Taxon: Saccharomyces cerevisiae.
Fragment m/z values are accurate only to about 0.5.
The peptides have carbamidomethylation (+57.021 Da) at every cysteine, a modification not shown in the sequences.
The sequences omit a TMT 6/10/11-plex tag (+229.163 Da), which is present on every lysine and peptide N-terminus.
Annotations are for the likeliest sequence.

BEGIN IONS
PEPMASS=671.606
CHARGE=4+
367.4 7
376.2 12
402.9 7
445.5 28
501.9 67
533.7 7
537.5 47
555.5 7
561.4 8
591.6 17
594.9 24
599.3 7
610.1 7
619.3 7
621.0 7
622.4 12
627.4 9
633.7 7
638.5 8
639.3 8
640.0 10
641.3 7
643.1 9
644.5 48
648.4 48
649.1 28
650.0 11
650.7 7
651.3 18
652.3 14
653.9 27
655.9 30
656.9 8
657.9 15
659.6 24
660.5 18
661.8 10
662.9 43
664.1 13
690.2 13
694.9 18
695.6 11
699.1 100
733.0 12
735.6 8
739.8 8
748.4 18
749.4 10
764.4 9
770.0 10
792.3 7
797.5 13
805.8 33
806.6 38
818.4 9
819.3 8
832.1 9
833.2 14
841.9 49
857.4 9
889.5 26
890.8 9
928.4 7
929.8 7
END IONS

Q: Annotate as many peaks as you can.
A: 376.2 is y1 +K, 367.4 is y2^2 +K, 402.9 is y3^2 +A, 648.4 is y7^2, 699.1 is y8^2 +T, 748.4 is y9^2 +V, 805.8 is y10^2 +D, 841.9 is y11^2 +A, 818.4 is b4, 889.5 is b5 +A, 594.9 is b8^2 +LAD, 644.5 is b9^2 +V, 694.9 is b10^2 +T, 537.5 is b7^2 or y10^3

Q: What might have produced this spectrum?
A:
1) CLWEALADVTNDDM[+15.9949]AKK [99%]

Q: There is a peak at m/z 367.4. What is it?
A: The peak at m/z 367.4 is assigned to y2^2, which represents the last 2 residues (KK), charge 2+.

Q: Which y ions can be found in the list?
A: y1, y2, y3, y7, y8, y9, y10 and y11.

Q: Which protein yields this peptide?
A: DnaJ homolog 1, mitochondrial (MDJ1, P35191), residues 439 to 455.